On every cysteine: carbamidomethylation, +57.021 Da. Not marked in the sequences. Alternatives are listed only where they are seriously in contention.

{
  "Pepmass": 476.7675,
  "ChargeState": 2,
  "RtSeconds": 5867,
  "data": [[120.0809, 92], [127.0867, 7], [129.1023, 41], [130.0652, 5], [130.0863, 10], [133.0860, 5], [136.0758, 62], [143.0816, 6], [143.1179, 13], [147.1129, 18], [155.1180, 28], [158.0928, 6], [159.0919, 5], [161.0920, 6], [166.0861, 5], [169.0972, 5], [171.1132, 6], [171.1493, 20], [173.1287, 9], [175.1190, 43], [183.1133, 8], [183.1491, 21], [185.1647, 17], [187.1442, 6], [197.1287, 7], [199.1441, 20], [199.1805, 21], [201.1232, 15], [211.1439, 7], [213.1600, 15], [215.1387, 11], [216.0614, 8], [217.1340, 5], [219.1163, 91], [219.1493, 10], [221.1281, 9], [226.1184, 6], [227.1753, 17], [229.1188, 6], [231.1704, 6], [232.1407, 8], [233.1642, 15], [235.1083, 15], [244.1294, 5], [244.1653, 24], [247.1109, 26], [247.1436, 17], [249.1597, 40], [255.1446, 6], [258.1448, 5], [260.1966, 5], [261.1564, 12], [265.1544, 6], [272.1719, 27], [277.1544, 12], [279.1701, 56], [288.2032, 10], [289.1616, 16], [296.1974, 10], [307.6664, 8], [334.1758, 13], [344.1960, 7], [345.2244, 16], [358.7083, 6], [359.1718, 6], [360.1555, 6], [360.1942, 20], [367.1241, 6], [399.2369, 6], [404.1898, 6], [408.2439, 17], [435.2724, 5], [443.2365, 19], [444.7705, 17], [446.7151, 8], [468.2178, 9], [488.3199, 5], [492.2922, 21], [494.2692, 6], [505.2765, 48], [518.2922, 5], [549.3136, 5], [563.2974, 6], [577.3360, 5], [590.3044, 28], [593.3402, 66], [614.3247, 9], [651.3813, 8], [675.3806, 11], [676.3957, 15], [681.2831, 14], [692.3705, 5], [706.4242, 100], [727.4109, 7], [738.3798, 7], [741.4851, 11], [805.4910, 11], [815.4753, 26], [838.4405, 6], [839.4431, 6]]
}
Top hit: M(+15.99)VLTFLGR, probability 50%; else M(+15.99)VLTFIGR, probability 50%
The sequence fits with Ile and with Leu.
Fragment annotation (top candidate): 120.0809 immonium F, 158.0928 y1-NH3, 175.1190 y1, 183.1133 b2-CH4SO, 219.1163 a2, 232.1407 y2, 247.1109 b2, 296.1974 b3-CH4SO, 345.2244 y3, 360.1942 b3, 443.2365 b4-H2O, 444.7705 precursor-CH4SO²⁺, 492.2922 y4, 590.3044 b5-H2O, 593.3402 y5, 706.4242 y6, 805.4910 y7

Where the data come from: Sample conditions: organism: human gut microbiota; material: fecal microbes (stool). The proteins were cleaved with trypsin. Instrument: Orbitrap Fusion; fragmentation: HCD.